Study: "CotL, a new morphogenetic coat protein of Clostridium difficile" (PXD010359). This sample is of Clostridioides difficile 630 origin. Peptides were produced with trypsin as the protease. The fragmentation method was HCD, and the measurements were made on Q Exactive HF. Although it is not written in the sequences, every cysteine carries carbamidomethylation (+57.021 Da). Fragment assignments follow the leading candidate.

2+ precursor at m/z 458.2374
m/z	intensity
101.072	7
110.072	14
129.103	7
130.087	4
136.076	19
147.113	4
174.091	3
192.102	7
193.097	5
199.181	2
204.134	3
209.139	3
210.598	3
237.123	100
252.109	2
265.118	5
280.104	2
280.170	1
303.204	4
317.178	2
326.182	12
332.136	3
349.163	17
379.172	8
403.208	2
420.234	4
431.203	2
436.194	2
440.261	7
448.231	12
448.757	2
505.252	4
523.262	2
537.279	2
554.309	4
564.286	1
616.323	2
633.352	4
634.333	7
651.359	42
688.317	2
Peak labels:
mz,ion
147.113,y1 +K
204.134,y2 +G
303.204,y3 +V
440.261,y4 +H
554.309,y5 +N
651.359,y6 +P
326.182,y6++
265.118,b2 +TY
129.103,y1-H2O
130.087,y1-NH3
537.279,y5-NH3
634.333,y6-NH3
237.123,a2
252.109,int NH
349.163,int PNH
448.231,int PNHV
505.252,int PNHVG
110.072,imm H
136.076,imm Y
ID: TYPNHVGK
Assignment confidence: high
Alternatives: nothing close
Formula: C41H62N12O12
Precursor error: -0.8 ppm
Backbone bonds with an ion: 6 of 7
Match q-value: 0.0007
Observed mass: 914.460 Da
Residues whose order the peaks leave open: T1-Y2